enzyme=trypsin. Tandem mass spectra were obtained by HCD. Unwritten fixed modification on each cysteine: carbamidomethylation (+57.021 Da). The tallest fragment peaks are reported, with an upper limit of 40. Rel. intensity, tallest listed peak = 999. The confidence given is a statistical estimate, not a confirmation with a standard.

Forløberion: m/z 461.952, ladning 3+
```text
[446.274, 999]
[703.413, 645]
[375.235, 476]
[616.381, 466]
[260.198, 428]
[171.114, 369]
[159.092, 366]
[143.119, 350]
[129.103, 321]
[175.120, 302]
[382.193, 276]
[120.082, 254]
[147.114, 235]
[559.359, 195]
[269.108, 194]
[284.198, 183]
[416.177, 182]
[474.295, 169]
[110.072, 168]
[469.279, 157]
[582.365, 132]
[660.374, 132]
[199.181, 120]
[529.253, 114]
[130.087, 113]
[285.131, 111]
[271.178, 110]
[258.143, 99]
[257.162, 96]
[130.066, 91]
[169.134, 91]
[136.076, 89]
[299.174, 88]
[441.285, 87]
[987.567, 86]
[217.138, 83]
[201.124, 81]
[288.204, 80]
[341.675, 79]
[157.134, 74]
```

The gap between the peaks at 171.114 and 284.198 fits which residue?
gap=113.084; residue=leucine or isoleucine (L/I); residue mass=113.084

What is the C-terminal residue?
It is arginine (R).

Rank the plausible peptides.
VAIIGAGVSGLASIR [high]

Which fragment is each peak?
175.120: y1+; 288.204: y2+; 375.235: y3+; 446.274: y4+; 559.359: y5+; 616.381: y6+; 703.413: y7+; 987.567: y11+; 171.114: b2+; 284.198: b3+; 582.365: b7+; 271.178: y2-NH3+; 143.119: a2+; 201.124: internal SI; 299.174: internal IGAG

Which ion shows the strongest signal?
mz=446.274; ion=y4+; description=the last 4 residues (ASIR), charge 1+

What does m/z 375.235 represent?
The peak at m/z 375.235 is the ion y3+, which here means the last 3 residues (SIR), charge 1+.

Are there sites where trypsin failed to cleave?
Missed sites: 0.